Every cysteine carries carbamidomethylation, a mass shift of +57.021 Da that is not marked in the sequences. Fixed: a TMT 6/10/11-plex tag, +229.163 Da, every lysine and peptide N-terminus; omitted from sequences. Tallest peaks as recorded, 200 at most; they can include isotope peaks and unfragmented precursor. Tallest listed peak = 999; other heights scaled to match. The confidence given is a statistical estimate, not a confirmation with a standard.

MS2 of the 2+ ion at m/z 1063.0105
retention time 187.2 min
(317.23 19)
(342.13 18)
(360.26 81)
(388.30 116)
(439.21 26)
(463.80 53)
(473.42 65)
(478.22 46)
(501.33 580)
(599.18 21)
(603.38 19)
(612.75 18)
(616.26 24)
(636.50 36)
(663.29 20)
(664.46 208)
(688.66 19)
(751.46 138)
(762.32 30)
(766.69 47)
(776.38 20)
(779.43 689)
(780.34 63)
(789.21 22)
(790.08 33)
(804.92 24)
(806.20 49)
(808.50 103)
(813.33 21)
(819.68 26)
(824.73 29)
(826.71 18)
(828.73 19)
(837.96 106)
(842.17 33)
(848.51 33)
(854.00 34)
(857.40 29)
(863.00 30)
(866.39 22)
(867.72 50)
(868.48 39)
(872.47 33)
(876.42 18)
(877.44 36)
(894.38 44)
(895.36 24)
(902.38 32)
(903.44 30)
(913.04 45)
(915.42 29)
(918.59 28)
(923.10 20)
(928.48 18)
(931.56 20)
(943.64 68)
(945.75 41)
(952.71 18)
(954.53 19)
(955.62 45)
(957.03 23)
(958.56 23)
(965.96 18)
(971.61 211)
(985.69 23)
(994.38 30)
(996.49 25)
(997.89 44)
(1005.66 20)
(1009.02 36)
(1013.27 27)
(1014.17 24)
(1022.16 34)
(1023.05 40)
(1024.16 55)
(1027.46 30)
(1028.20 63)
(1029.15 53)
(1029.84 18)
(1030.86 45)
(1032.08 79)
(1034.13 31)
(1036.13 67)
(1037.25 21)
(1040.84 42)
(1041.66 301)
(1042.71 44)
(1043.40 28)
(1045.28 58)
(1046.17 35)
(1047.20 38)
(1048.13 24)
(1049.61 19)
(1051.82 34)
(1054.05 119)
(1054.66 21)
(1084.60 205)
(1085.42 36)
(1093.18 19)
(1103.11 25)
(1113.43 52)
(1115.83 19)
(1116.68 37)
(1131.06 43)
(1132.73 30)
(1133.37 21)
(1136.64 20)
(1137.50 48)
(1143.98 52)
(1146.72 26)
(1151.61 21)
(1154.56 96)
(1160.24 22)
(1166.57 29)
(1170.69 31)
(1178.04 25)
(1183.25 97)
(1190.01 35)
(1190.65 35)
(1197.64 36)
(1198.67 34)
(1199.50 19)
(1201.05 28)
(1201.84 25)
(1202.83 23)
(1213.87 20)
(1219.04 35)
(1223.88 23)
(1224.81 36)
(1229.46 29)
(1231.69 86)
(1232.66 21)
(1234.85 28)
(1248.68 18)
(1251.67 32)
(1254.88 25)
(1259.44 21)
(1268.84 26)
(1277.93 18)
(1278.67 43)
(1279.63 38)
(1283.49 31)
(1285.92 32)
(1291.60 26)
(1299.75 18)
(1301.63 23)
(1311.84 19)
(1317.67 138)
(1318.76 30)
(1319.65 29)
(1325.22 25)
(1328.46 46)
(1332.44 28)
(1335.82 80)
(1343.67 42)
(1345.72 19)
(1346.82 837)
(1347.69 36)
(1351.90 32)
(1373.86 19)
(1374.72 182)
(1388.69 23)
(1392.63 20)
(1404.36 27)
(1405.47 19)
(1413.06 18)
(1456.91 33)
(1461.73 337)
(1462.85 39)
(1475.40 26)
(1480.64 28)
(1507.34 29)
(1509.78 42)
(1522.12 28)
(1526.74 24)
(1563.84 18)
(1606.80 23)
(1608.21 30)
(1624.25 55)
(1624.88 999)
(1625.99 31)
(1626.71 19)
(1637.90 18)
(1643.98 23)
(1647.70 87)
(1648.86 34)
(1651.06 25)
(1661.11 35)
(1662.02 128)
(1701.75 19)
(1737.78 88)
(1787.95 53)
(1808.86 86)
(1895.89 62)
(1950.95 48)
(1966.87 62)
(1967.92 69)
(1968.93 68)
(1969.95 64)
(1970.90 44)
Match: SAIYSGYIFDYDYYR
Assignment confidence: 99%
Mods: only the fixed ones
Elemental formula: C99[13C]4H138N19[15N]O29
Monoisotopic mass: 2124.0043 Da
Precursor error: +1.0 ppm
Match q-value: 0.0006
Protein: RNA-binding protein Raly (RALY, Q9UKM9)
Position in protein: 106-120
Organism: Homo sapiens
Measured neutral mass: 2124.006 Da
Order not shown by the fragments: I3-Y4
Assignments: b1 = 317.23; a2 = 360.26; b2 = 388.30; a3 = 473.42; y3 = 501.33; y4 = 616.26; a4 = 636.50; b4 = 664.46; b5 = 751.46; y5 = 779.43; y5 isotope = 780.34; b6 = 808.50; y6-NH3 = 877.44; y6 = 894.38; y6 isotope = 895.36; b7 = 971.61; y7 = 1041.66; y7 isotope = 1042.71; precursor-H2O++ = 1054.05; b8 = 1084.60; b8 isotope = 1085.42; y8-H2O = 1136.64; y8 = 1154.56; b9 = 1231.69; b9 isotope = 1232.66; y9 = 1317.67; b10 = 1346.82; b10 isotope = 1347.69; y10 = 1374.72; y11 = 1461.73; y11 isotope = 1462.85; b11 = 1509.78; b12 or y12 = 1624.88; y13 = 1737.78; b13 = 1787.95; y14 = 1808.86; b14 = 1950.95

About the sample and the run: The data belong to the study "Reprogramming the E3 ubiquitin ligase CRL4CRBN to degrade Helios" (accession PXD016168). The sample was taken from Homo sapiens. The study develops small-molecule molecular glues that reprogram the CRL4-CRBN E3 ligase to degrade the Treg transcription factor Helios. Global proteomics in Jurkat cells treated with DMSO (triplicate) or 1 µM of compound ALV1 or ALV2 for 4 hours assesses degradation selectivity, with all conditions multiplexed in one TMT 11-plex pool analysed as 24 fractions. Sample conditions: run type: fraction series; strain: Jurkat; material: cells; health: T-cell acute lymphoblastic leukemia cell line; time: 4 hours; tmt channels: vehicle (DMSO) x3, ALV1 1 µM, ALV2 1 µM; fraction: 19. Proteins were digested with trypsin. Fragmentation was carried out by CID, with Orbitrap Fusion Lumos as the instrument. Fragment m/z values are accurate only to about 0.5.